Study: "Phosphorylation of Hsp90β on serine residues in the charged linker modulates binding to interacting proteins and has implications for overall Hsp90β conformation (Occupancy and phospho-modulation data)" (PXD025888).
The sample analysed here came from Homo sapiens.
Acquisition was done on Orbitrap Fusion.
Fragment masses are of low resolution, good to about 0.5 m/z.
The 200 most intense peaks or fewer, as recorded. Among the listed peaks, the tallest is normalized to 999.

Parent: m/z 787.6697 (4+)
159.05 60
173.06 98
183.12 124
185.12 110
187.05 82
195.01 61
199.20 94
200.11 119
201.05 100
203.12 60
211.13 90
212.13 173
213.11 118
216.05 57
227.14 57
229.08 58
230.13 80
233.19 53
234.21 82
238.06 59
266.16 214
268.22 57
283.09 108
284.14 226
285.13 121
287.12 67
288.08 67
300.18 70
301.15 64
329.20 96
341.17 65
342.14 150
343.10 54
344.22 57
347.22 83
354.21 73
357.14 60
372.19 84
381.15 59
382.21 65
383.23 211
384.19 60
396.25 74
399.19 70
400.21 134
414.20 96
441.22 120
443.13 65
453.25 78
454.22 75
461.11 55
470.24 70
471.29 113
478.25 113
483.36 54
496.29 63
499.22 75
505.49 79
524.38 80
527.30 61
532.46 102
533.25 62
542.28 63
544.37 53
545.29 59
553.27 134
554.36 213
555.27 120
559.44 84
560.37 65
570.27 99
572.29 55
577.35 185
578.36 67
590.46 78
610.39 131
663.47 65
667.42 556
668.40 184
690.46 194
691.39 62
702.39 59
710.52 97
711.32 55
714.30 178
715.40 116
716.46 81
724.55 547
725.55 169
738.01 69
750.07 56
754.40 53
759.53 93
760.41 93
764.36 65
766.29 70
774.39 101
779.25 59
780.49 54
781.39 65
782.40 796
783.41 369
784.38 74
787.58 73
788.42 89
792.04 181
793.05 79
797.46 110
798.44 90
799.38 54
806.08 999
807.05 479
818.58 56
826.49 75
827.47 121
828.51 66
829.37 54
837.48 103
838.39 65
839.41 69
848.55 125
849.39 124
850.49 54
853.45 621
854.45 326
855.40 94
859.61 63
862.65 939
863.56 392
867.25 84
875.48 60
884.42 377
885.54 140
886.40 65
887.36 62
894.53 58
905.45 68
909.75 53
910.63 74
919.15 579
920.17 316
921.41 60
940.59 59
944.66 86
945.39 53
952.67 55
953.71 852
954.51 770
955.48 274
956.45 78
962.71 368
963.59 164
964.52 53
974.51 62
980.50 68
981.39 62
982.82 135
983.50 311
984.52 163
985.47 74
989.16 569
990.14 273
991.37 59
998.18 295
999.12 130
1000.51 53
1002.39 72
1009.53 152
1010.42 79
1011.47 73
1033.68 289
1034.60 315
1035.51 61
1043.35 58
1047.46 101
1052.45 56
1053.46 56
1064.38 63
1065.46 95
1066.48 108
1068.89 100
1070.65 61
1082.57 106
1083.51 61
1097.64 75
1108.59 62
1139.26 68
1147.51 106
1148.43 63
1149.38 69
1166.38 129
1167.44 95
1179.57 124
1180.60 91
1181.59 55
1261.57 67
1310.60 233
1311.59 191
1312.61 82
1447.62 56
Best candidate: K[Label:13C(6)15N(2)]PLMVLFGDVAMHYILSAAQTADGGGLVEK[Label:13C(6)15N(2)] (prob. 99%)
Modifications: a heavy SILAC label on K1 and a heavy SILAC label on K30
Chemical formula: C129[13C]12H227N31[15N]4O41S2
Share of listed intensity explained: 45%
Backbone bonds with an ion: 26 of 29
Source protein: Exportin-5 (XPO5, Q9HAV4)
Location: 285-314
Residues the ladder does not order: K1-P2, M12-H13, E29-K30
Peak identities: b(14)++ = 806.08 | b(15)++ = 862.65 | b(17)-H2O++ = 953.71 | y(8)+ = 782.40 | y(10)+ = 954.51 | y(9)+ = 853.45 | b(16)++ = 919.15 | b(18)-H2O++ = 989.16 | y(7)+ = 667.42 | b(13)++ = 724.55 | y(8)+ M+1 = 783.41 | b(17)++ = 962.71 | y(9)+ M+1 = 854.45 | b(18)++ = 998.18 | b(19)++ = 1033.68 | y(10)+ M+1 = 955.48 | y(2)+ = 284.14 | y(2)-H2O+ = 266.16 | y(3)+ = 383.23 | b(6)+ = 690.46 | b(5)+ = 577.35 | y(7)+ M+1 = 668.40 | b(9)+ = 1009.53 | y(5)+ = 553.27 | y(6)+ = 610.39 | b(11)+ = 1179.57 | b(4)+ = 478.25 | y(11)+ = 1082.57 | b(7)+ = 837.48 | b(3)-H2O+ = 329.20 | b(11)+ M+1 = 1180.60 | b(3)+ = 347.22 | b(2)+ = 234.21 | b(9)+ M+1 = 1010.42 | b(5)+ M+1 = 578.36 | b(7)+ M+1 = 838.39 | y(8)-H2O+ = 764.36 | y(4)+ = 496.29 | b(10)+ = 1108.59 | b(6)+ M+1 = 691.39 | y(11)+ M+1 = 1083.51 | y(3)+ M+1 = 384.19 | b(8)+ = 894.53